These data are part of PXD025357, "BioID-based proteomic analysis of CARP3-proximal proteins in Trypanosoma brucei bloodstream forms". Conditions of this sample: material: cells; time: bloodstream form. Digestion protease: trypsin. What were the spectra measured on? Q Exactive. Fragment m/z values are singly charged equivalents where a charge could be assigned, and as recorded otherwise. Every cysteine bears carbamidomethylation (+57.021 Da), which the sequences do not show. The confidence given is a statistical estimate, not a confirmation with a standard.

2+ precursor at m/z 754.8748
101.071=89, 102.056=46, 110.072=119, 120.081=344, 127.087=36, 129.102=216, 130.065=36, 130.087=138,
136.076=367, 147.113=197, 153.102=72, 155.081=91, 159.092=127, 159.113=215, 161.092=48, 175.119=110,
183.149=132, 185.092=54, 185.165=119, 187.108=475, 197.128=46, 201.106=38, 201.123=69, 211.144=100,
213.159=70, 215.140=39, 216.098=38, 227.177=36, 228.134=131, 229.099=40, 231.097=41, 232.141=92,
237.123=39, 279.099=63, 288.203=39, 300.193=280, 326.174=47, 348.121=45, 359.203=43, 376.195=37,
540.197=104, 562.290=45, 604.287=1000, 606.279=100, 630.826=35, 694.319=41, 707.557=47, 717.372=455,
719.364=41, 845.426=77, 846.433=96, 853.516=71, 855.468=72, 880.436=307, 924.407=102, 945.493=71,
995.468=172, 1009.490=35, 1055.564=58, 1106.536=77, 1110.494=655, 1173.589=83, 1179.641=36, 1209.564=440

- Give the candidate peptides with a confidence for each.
  1. SVIVDDYLPMSGGR - 99%

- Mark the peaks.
  175.119 is y1, 232.141 is y2, 376.195 is y4, 604.287 is y6, 717.372 is y7, 880.436 is y8, 995.468 is y9, 1110.494 is y10, 1209.564 is y11, 187.108 is b2, 300.193 is b3, 159.113 is a2, 183.149 is int(LP-CO), 185.165 is int(VI-CO), 201.106 is int(PM-CO), 211.144 is int(LP), 213.159 is int(VI), 229.099 is int(PM), 279.099 is int(DY), 136.076 is Imm-Y

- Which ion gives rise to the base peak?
  At m/z 604.287: y6, corresponding to the last 6 residues (PMSGGR), charge 1+.